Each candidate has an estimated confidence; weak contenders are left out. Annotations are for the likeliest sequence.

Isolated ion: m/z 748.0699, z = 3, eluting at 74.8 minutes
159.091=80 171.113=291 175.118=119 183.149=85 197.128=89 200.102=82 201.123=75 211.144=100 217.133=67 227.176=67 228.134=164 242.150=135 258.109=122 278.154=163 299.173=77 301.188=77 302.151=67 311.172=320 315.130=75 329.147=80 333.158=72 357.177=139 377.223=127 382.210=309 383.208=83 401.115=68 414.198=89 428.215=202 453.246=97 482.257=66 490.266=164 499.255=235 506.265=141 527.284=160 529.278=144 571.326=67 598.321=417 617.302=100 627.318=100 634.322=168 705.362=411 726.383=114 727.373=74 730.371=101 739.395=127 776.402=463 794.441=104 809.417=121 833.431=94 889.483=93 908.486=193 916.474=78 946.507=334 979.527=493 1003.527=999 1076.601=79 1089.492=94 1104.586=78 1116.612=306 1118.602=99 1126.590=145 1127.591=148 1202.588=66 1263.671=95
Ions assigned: 278.154 [y(2) +MK], 377.223 [y(3) +V], 506.265 [y(4) +E], 634.322 [y(5) +Q], 705.362 [y(6) +A], 776.402 [y(7) +A], 889.483 [y(8) +L], 946.507 [y(9) +G], 1003.527 [y(10) +G], 1116.612 [y(11) +I], 1263.671 [y(12) +F], 171.113 [b(2) +VA], 242.150 [b(3) +A], 299.173 [b(4) +G], 414.198 [b(5) +D], 527.284 [b(6) +L], 598.321 [b(7) +A], 794.441 [b(9) +PV], 908.486 [b(10) +N], 979.527 [b(11) +A], 1126.590 [b(12) +F], 617.302 [y(5)-17], 197.128 [int(PV)], 200.102 [int(AQ)], 228.134 [int(IGG)], 258.109 [int(QE)], 311.172 [int(PVN)], 315.130 [int(AAGD)], 329.147 [int(AQE)], 333.158 [int(NAF)], 357.177 [int(QEV)], 382.210 [int(APVN)], 428.215 [int(AQEV)], 529.278 [int(PVNAF)], 1127.591 [b(12) M+1]
Leading candidate: VAAGDLAPVNAFIGGLAAQEVMK
P(correct): 0.99
Other possibilities: none
Mods: none
Elemental formula: C100H164N26O30S
Calculated monoisotopic mass: 2241.1827 Da
Error: +2.3 ppm
Explained intensity: 73%
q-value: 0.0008
Source protein: Ubiquitin-like modifier-activating enzyme 1 (UBA1, A0A6J2E4P4)
Protein's organism: Zalophus californianus
Measured neutral mass: 2241.188 Da
Peptide ends: one end was not made by the enzyme

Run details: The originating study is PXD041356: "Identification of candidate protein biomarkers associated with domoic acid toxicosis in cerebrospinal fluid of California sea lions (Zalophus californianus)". The origin of the sample is Zalophus californianus. The sample: material: cerebrospinal fluid; setting: stranded animals in rehabilitation, collected post-mortem. The protease here was trypsin. The peptides were measured on Orbitrap Fusion Lumos.